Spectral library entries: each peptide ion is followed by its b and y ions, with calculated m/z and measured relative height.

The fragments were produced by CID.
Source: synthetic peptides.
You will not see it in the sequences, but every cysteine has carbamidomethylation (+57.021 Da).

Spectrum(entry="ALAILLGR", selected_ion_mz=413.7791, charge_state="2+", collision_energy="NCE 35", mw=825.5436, msms={
    175.119: (2, "y_1"),
    185.128: (36, "b_2"),
    232.140: (34, "y_2"),
    256.166: (27, "b_3"),
    321.719: (8, "y_6 2+"),
    345.224: (44, "y_3"),
    369.250: (45, "b_4"),
    378.261: (2, "y_7 2+"),
    458.309: (76, "y_4"),
    482.334: (37, "b_5"),
    571.393: (37, "y_5"),
    595.418: (32, "b_6"),
    642.430: (100, "y_6"),
    652.439: (2, "b_7")
})

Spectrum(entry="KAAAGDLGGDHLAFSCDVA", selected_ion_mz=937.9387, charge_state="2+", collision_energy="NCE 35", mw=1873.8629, msms={
    497.241: (2, "b_11 2+"),
    510.234: (3, "y_9 2+"),
    514.262: (8, "b_6"),
    551.213: (3, "y_5"),
    553.783: (2, "b_12 2+"),
    589.302: (4, "b_13 2+"),
    627.346: (4, "b_7"),
    662.836: (5, "b_14 2+"),
    681.311: (1, "y_13 2+"),
    684.367: (2, "b_8"),
    698.281: (4, "y_6"),
    706.352: (3, "b_15 2+"),
    741.389: (1, "b_9"),
    769.319: (3, "y_7"),
    786.367: (4, "b_16 2+"),
    838.373: (2, "y_17 2+"),
    843.881: (67, "b_17 2+"),
    856.416: (9, "b_10"),
    873.891: (3, "y_18 2+"),
    882.403: (2, "y_8"),
    893.415: (100, "b_18 2+"),
    993.475: (7, "b_11"),
    1019.461: (7, "y_9"),
    1106.559: (18, "b_12"),
    1177.596: (20, "b_13"),
    1191.510: (2, "y_11"),
    1248.531: (6, "y_12"),
    1324.664: (18, "b_14"),
    1361.615: (10, "y_13"),
    1411.696: (4, "b_15"),
    1533.664: (3, "y_15"),
    1604.701: (2, "y_16"),
    1675.738: (1, "y_17")
})

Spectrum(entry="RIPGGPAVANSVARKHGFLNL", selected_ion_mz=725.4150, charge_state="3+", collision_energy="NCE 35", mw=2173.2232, msms={
    212.637: (2, "b_4 2+"),
    246.145: (7, "y_2"),
    270.192: (5, "b_2"),
    289.674: (2, "b_6 2+"),
    325.193: (5, "b_7 2+"),
    359.229: (5, "y_3"),
    367.245: (5, "b_3"),
    374.727: (9, "b_8 2+"),
    410.245: (5, "b_9 2+"),
    414.740: (9, "y_7 2+"),
    424.267: (7, "b_4"),
    467.267: (7, "b_10 2+"),
    481.288: (9, "b_5"),
    492.791: (5, "y_8 2+"),
    506.297: (5, "y_4"),
    510.783: (14, "b_11 2+"),
    528.309: (14, "y_9 2+"),
    560.317: (11, "b_12 2+"),
    563.319: (9, "y_5"),
    577.843: (14, "y_10 2+"),
    578.341: (16, "b_6"),
    595.836: (66, "b_13 2+"),
    621.359: (14, "y_11 2+"),
    649.378: (30, "b_7"),
    673.886: (45, "b_14 2+"),
    678.381: (14, "y_12 2+"),
    700.378: (61, "y_6"),
    713.899: (70, "y_13 2+"),
    737.934: (100, "b_15 2+"),
    748.446: (18, "b_8"),
    763.434: (7, "y_14 2+"),
    798.952: (7, "y_15 2+"),
    806.463: (59, "b_16 2+"),
    819.484: (20, "b_9"),
    828.473: (23, "y_7"),
    834.974: (14, "b_17 2+"),
    847.478: (9, "y_16 2+"),
    875.989: (9, "y_17 2+"),
    904.500: (11, "y_18 2+"),
    908.508: (30, "b_18 2+"),
    933.526: (16, "b_10"),
    953.026: (25, "y_19 2+"),
    965.050: (64, "b_19 2+"),
    984.574: (5, "y_8"),
    1009.568: (16, "y_20 2+"),
    1020.559: (9, "b_11"),
    1022.072: (36, "b_20 2+"),
    1055.611: (9, "y_9"),
    1119.627: (5, "b_12"),
    1154.679: (5, "y_10"),
    1190.664: (20, "b_13")
})

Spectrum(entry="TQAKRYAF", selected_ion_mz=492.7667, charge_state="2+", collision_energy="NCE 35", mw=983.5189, msms={
    166.086: (17, "y_1"),
    230.114: (54, "b_2"),
    237.123: (6, "y_2"),
    301.151: (17, "b_3"),
    378.214: (33, "y_6 2+"),
    400.187: (4, "y_3"),
    410.227: (88, "b_7 2+"),
    429.246: (2, "b_4"),
    442.243: (12, "y_7 2+"),
    556.288: (19, "y_4"),
    585.347: (10, "b_5"),
    684.383: (29, "y_5"),
    755.420: (100, "y_6"),
    819.447: (17, "b_7")
})

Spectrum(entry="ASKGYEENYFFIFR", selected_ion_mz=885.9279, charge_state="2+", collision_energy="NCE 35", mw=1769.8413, msms={
    287.171: (1, "b_3"),
    322.187: (46, "y_2"),
    344.193: (2, "b_4"),
    383.174: (32, "b_7 2+"),
    435.271: (46, "y_3"),
    440.196: (7, "b_8 2+"),
    503.761: (8, "y_7 2+"),
    507.256: (3, "b_5"),
    521.727: (2, "b_9 2+"),
    568.282: (7, "y_8 2+"),
    582.340: (94, "y_4"),
    595.262: (1, "b_10 2+"),
    632.803: (1, "y_9 2+"),
    636.299: (3, "b_6"),
    668.796: (1, "b_11 2+"),
    714.335: (5, "y_10 2+"),
    725.338: (5, "b_12 2+"),
    729.408: (85, "y_5"),
    742.846: (2, "y_11 2+"),
    765.341: (4, "b_7"),
    798.872: (7, "b_13 2+"),
    806.893: (100, "y_12 2+"),
    850.409: (30, "y_13 2+"),
    879.384: (4, "b_8"),
    892.472: (44, "y_6"),
    1006.515: (4, "y_7"),
    1042.448: (38, "b_9"),
    1189.516: (49, "b_10"),
    1336.584: (33, "b_11"),
    1449.668: (43, "b_12"),
    1484.684: (1, "y_11"),
    1596.737: (19, "b_13"),
    1612.779: (1, "y_12")
})

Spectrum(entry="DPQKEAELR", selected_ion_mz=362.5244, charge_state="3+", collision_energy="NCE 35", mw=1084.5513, msms={
    175.119: (17, "y_1"),
    209.126: (7, "y_3 2+"),
    213.087: (28, "b_2"),
    235.124: (10, "b_4 2+"),
    244.645: (21, "y_4 2+"),
    288.203: (93, "y_2"),
    299.645: (41, "b_5 2+"),
    335.164: (52, "b_6 2+"),
    341.146: (14, "b_3"),
    373.214: (69, "y_6 2+"),
    399.685: (28, "b_7 2+"),
    417.246: (100, "y_3"),
    437.243: (100, "y_7 2+"),
    456.227: (7, "b_8 2+"),
    469.241: (10, "b_4"),
    485.769: (38, "y_8 2+"),
    488.283: (52, "y_4"),
    598.283: (10, "b_5"),
    617.325: (10, "y_5"),
    669.320: (3, "b_6")
})

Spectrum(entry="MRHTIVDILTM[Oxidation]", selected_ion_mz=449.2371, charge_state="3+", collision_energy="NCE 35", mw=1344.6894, msms={
    166.053: (19, "y_1"),
    263.631: (2, "b_4 2+"),
    267.101: (38, "y_2"),
    320.173: (12, "b_5 2+"),
    369.708: (4, "b_6 2+"),
    380.185: (2, "y_3"),
    425.208: (3, "b_3"),
    427.221: (11, "b_7 2+"),
    483.763: (47, "b_8 2+"),
    526.255: (10, "b_4"),
    540.305: (100, "b_9 2+"),
    590.829: (77, "b_10 2+"),
    639.340: (2, "b_5"),
    707.364: (1, "y_6"),
    966.519: (2, "b_8")
})

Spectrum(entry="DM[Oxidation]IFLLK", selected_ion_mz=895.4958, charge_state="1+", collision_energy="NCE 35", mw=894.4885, msms={
    263.070: (2, "b_2"),
    373.281: (12, "y_3"),
    376.154: (12, "b_3"),
    520.349: (17, "y_4"),
    523.222: (26, "b_4"),
    633.433: (18, "y_5"),
    636.306: (67, "b_5"),
    749.390: (46, "b_6"),
    780.469: (100, "y_6")
})

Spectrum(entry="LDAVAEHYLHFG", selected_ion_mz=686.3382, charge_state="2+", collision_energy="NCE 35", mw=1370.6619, msms={
    223.108: (2, "y_2"),
    229.118: (5, "b_2"),
    300.155: (11, "b_3"),
    360.167: (12, "y_3"),
    387.190: (2, "y_6 2+"),
    399.224: (4, "b_4"),
    451.711: (1, "y_7 2+"),
    470.261: (2, "b_5"),
    473.251: (5, "y_4"),
    487.230: (8, "y_8 2+"),
    536.764: (11, "y_9 2+"),
    572.283: (71, "y_10 2+"),
    575.288: (100, "b_10 2+"),
    599.304: (8, "b_6"),
    629.796: (14, "y_11 2+"),
    636.314: (16, "y_5"),
    648.822: (65, "b_11 2+"),
    736.362: (9, "b_7"),
    773.373: (19, "y_6"),
    899.426: (10, "b_8"),
    902.416: (15, "y_7"),
    973.453: (33, "y_8"),
    1012.510: (30, "b_9"),
    1072.521: (4, "y_9"),
    1143.558: (2, "y_10"),
    1149.569: (11, "b_10")
})

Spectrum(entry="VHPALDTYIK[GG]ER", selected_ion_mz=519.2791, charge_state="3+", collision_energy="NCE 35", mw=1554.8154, msms={
    175.119: (2, "y_1"),
    237.135: (20, "b_2"),
    273.653: (2, "y_3 2+"),
    304.162: (7, "y_2"),
    330.195: (7, "y_4 2+"),
    367.695: (3, "b_7 2+"),
    405.224: (1, "b_4"),
    411.727: (4, "y_5 2+"),
    449.227: (5, "b_8 2+"),
    462.251: (14, "y_6 2+"),
    505.769: (6, "b_9 2+"),
    546.299: (23, "y_3"),
    576.306: (3, "y_8 2+"),
    611.825: (4, "y_9 2+"),
    626.838: (3, "b_10 2+"),
    633.336: (5, "b_6"),
    659.383: (13, "y_4"),
    660.351: (100, "y_10 2+"),
    691.359: (4, "b_11 2+"),
    728.881: (1, "y_11 2+"),
    734.383: (6, "b_7"),
    822.447: (3, "y_5"),
    897.446: (8, "b_8"),
    1010.531: (1, "b_9")
})

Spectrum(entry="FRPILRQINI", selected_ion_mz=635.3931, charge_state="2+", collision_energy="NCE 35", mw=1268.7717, msms={
    246.145: (6, "y_2"),
    304.177: (26, "b_2"),
    378.740: (2, "y_6 2+"),
    392.253: (7, "b_6 2+"),
    401.230: (2, "b_3"),
    435.282: (2, "y_7 2+"),
    456.282: (7, "b_7 2+"),
    483.808: (6, "y_8 2+"),
    487.287: (3, "y_4"),
    512.824: (14, "b_8 2+"),
    514.314: (7, "b_4"),
    561.859: (16, "y_9 2+"),
    569.846: (42, "b_9 2+"),
    627.398: (44, "b_5"),
    643.389: (3, "y_5"),
    756.473: (7, "y_6"),
    783.499: (4, "b_6"),
    869.557: (3, "y_7"),
    911.557: (2, "b_7"),
    966.609: (100, "y_8"),
    1024.641: (6, "b_8"),
    1122.711: (5, "y_9"),
    1138.684: (6, "b_9")
})

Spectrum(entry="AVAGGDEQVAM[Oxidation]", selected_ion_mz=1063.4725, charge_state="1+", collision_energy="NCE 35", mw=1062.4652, msms={
    464.217: (6, "y_4"),
    471.220: (4, "b_6"),
    593.260: (2, "y_5"),
    600.262: (6, "b_7"),
    708.287: (1, "y_6"),
    728.321: (43, "b_8"),
    765.308: (4, "y_7"),
    822.330: (19, "y_8"),
    827.389: (100, "b_9"),
    893.367: (41, "y_9"),
    898.427: (75, "b_10")
})

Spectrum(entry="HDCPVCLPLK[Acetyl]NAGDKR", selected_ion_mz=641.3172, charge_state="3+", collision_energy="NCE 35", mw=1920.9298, msms={
    253.093: (18, "b_2"),
    273.653: (2, "y_5 2+"),
    303.214: (57, "y_2"),
    305.126: (6, "b_5 2+"),
    330.675: (3, "y_6 2+"),
    385.141: (8, "b_6 2+"),
    413.124: (14, "b_3"),
    415.728: (11, "y_7 2+"),
    418.241: (7, "y_3"),
    441.683: (5, "b_7 2+"),
    472.270: (7, "y_8 2+"),
    475.262: (13, "y_4"),
    490.210: (3, "b_8 2+"),
    510.177: (73, "b_4"),
    520.796: (63, "y_9 2+"),
    546.299: (15, "y_5"),
    546.752: (6, "b_9 2+"),
    577.338: (52, "y_10 2+"),
    609.245: (49, "b_5"),
    631.805: (86, "b_10 2+"),
    657.353: (6, "y_11 2+"),
    660.342: (31, "y_6"),
    688.826: (5, "b_11 2+"),
    706.888: (5, "y_12 2+"),
    724.345: (17, "b_12 2+"),
    752.855: (6, "b_13 2+"),
    755.414: (36, "y_13 2+"),
    769.276: (28, "b_6"),
    810.369: (12, "b_14 2+"),
    830.448: (31, "y_7"),
    835.429: (100, "y_14 2+"),
    874.416: (4, "b_15 2+"),
    882.360: (78, "b_7"),
    892.943: (63, "y_15 2+"),
    943.532: (8, "y_8"),
    979.412: (2, "b_8"),
    1040.585: (58, "y_9"),
    1092.496: (13, "b_9"),
    1153.669: (7, "y_10"),
    1262.602: (8, "b_10"),
    1313.699: (3, "y_11")
})

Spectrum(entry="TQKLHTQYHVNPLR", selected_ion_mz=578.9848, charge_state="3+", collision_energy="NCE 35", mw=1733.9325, msms={
    175.119: (3, "y_1"),
    230.114: (14, "b_2"),
    304.679: (1, "b_5 2+"),
    358.208: (4, "b_3"),
    368.217: (8, "y_6 2+"),
    385.256: (8, "y_3"),
    419.233: (1, "b_7 2+"),
    449.748: (7, "y_7 2+"),
    471.293: (15, "b_4"),
    499.299: (31, "y_4"),
    500.764: (4, "b_8 2+"),
    513.778: (3, "y_8 2+"),
    564.301: (48, "y_9 2+"),
    569.294: (37, "b_9 2+"),
    598.367: (30, "y_5"),
    608.352: (7, "b_5"),
    618.828: (12, "b_10 2+"),
    632.831: (51, "y_10 2+"),
    675.849: (3, "b_11 2+"),
    689.373: (52, "y_11 2+"),
    709.399: (3, "b_6"),
    724.376: (2, "b_12 2+"),
    735.426: (11, "y_6"),
    753.420: (100, "y_12 2+"),
    780.918: (12, "b_13 2+"),
    837.458: (2, "b_7"),
    898.489: (7, "y_7"),
    1000.521: (3, "b_8"),
    1026.548: (4, "y_8"),
    1127.596: (4, "y_9")
})